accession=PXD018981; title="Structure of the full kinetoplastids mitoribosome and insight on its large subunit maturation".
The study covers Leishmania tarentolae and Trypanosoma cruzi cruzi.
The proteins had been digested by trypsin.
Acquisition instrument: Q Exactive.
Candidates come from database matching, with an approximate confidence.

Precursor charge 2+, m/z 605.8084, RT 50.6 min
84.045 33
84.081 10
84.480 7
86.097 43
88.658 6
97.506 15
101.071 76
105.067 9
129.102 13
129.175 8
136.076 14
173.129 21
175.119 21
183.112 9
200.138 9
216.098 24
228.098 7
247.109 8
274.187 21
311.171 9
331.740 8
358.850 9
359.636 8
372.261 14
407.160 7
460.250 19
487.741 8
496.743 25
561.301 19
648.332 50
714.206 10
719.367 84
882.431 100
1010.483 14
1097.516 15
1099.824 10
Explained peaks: 175.119 = y1, 274.187 = y2, 460.250 = y4, 561.301 = y5, 648.332 = y6, 719.367 = y7, 882.431 = y8, 1010.483 = y9, 1097.516 = y10, 496.743 = y9-18^2, 183.112 = b2-18, 311.171 = b3-18, 173.129 = a2, 216.098 = internal SQ, 84.045 = immonium E-18, 86.097 = immonium L/I, 101.071 = immonium Q, 136.076 = immonium Y
Top candidate: LSQYASTGEVR (confident, 99%)
Chemical formula: C51H83N15O19 | Explained intensity: 78% | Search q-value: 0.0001